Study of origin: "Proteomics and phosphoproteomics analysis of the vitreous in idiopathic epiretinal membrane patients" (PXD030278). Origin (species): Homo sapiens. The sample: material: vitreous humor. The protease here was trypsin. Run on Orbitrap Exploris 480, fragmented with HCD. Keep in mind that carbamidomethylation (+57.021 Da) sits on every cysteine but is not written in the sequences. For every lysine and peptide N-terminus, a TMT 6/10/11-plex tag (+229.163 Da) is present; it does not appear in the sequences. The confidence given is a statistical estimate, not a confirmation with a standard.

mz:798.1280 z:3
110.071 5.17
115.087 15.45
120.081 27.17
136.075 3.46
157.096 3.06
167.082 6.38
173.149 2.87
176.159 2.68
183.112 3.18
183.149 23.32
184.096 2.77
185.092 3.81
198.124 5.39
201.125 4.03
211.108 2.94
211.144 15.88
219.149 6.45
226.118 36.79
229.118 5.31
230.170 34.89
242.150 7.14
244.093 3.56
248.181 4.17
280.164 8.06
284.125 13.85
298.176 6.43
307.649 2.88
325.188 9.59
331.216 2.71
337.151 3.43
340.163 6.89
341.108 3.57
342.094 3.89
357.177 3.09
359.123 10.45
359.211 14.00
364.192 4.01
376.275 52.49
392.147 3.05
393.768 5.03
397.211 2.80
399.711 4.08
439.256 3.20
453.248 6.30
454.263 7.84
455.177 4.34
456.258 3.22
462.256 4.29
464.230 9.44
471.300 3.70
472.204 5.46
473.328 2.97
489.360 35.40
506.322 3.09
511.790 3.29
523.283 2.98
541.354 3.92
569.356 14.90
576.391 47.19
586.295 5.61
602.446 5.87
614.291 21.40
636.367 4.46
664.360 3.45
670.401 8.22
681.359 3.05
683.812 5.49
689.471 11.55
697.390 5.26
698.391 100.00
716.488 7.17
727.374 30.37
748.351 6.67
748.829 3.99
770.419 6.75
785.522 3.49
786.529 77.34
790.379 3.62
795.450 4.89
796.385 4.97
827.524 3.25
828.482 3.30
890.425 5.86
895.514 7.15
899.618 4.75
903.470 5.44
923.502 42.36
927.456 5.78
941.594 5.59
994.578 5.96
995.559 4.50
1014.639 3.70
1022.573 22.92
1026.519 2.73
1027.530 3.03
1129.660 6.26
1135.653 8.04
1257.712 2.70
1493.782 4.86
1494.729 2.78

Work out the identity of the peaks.
  376.275 y(1) +K
  489.360 y(2) +L
  576.391 y(3) +S
  689.471 y(4) +I
  786.529 y(5) +P
  393.768 y(5)^2
  899.618 y(6) +L
  1014.639 y(7) +D
  1129.660 y(8) +D
  1257.712 y(9) +Q
  359.211 b(1) +E
  456.258 b(2) +P
  569.356 b(3) +L
  698.391 b(4) +E
  795.450 b(5) +P
  923.502 b(6) +Q
  1022.573 b(7) +V
  1135.653 b(8) +L
  1493.782 b(11) +QDD
  331.216 a(1)
  541.354 a(3)
  670.401 a(4)
  895.514 a(6)
  994.578 a(7)
  183.112 internal-IS-H2O
  183.149 internal-PL-CO
  198.124 internal-PQ-CO
  201.125 internal-IS
  211.144 internal-PL
  226.118 internal-PQ
  229.118 internal-DL
  242.150 internal-LQ
  244.093 internal-QD
  280.164 internal-PIS-H2O
  298.176 internal-PIS
  325.188 internal-PQV
  357.177 internal-LQD
  439.256 internal-DLPI
  472.204 internal-LQDD
  681.359 internal-PQVLQD
  230.170 tag ion

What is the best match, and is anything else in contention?
- EPLEPQVLQDDLPISLK, 0.99

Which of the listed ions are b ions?
b1, b2, b3, b4, b5, b6, b7, b8 and b11.

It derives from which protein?
Disintegrin and metalloproteinase domain-containing protein 15 (ADAM15, Q13444), residues 42 to 58.

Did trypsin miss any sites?
Count: 0.